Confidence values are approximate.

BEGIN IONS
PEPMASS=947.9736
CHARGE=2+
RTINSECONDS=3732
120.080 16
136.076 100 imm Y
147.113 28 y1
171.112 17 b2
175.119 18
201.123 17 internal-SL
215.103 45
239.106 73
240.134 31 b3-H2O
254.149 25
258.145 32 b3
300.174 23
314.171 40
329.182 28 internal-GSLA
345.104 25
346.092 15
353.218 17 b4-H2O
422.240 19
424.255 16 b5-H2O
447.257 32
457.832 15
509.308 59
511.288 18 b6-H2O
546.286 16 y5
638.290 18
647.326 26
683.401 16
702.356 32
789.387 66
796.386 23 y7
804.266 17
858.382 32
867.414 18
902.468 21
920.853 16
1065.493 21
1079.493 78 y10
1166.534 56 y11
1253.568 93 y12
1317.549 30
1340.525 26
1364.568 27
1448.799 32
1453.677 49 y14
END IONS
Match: LGSLASLSSPADSYNEGVK, 99%
Calculated mass: 1893.9320 Da
Error: +0.3 ppm
Share of listed intensity explained: 44%
Backbone bonds with an ion: 9 of 18
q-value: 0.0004
Precursor neutral mass: 1893.933 Da

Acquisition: The sample was sourced from Homo sapiens. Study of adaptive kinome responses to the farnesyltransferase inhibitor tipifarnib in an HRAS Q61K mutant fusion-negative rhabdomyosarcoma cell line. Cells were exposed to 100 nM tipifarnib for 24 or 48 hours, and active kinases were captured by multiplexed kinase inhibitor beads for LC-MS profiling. Experimental condition: strain: SMS-CTR; material: rhabdomyosarcoma cell line; genotype: HRAS Q61K mutant; extract: multiplexed kinase inhibitor bead enrichment. The proteins underwent trypsin digestion. The peptide ions were fragmented by HCD; the mass spectrometer was Q Exactive HF.